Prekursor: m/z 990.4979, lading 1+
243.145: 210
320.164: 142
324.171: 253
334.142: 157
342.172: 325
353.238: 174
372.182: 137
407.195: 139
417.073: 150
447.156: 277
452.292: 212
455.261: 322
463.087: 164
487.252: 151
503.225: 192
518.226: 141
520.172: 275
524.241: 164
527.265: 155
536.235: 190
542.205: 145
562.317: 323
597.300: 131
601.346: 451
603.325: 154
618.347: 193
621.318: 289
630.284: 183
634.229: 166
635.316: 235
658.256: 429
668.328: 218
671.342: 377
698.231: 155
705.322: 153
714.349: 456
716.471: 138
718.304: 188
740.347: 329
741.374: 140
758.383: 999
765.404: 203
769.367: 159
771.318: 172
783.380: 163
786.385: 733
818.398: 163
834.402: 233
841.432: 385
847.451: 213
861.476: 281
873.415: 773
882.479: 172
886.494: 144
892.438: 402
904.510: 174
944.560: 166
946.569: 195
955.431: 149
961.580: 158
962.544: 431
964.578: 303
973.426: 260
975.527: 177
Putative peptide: GVYSELHSV (0.99)
Modifications: none | Theoretical neutral mass: 989.4818 Da | Precursor mass error: +8.9 ppm | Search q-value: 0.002 | Protein match: PAN2-PAN3 deadenylation complex catalytic subunit PAN2 (PAN2, Q504Q3) | Organism: Homo sapiens | Residues whose order the peaks leave open: G1-V2
Matched peaks: 342.172 = y3; 455.261 = y4; 671.342 = y6; 834.402 = y7; 320.164 = b3; 407.195 = b4; 536.235 = b5; 786.385 = b7; 873.415 = b8; 324.171 = y3-H2O; 518.226 = b5-H2O; 758.383 = a7

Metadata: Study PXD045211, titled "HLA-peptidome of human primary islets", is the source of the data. The analysed material came from Homo sapiens. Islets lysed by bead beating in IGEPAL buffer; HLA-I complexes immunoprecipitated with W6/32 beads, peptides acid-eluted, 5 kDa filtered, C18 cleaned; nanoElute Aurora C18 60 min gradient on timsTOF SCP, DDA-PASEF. Sample conditions: material: pancreatic islets; clinical group: non-diabetic donor; treatment: none (untreated); extract: HLA class I-bound peptides (W6/32 immunoprecipitation). These peptides were analyzed without prior protease digestion. The mass spectrometer was timsTOF SCP.